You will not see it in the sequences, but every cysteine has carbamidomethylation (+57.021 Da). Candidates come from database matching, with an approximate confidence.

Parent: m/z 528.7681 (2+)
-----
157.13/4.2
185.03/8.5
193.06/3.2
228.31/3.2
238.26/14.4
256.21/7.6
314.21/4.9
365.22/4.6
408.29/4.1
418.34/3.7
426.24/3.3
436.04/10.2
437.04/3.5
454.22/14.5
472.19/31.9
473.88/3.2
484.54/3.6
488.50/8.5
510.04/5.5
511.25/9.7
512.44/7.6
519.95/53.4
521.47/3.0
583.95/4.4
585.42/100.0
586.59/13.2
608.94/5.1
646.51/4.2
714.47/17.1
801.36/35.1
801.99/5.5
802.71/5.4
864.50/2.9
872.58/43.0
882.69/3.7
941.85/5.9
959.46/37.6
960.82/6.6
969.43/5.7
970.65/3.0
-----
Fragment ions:
b2	185.03
a3	228.31
b3-H2O	238.26
b3	256.21
b5-H2O	454.22
b5	472.19
y4	488.50
parent-H2O^2	519.95
y5	585.42
y5 iso1	586.59
y6	714.47
y7	801.36
b9-H2O	864.50
y8	872.58
b9	882.69
y9	959.46
Putative peptide: PSASEPAIER
ID confidence: 99%
Modifications: none
Elemental formula: C44H73N13O17
Precursor mass error: -2.9 ppm
Explained intensity: 77%
Backbone bonds with an ion: 7 of 9
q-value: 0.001
Order not fixed by the main ion series: A7-E9

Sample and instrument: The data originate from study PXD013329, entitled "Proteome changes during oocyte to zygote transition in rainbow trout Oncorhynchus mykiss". Organism of origin: Oncorhynchus mykiss. Experimental condition: material: egg; extract: 1% SDS lysate, in-gel trypsin digest. The digest was prepared with trypsin. The peptide ions were fragmented by CID; the mass spectrometer was LTQ Orbitrap Elite. Fragments were measured at unit resolution, so match them within 0.5 m/z.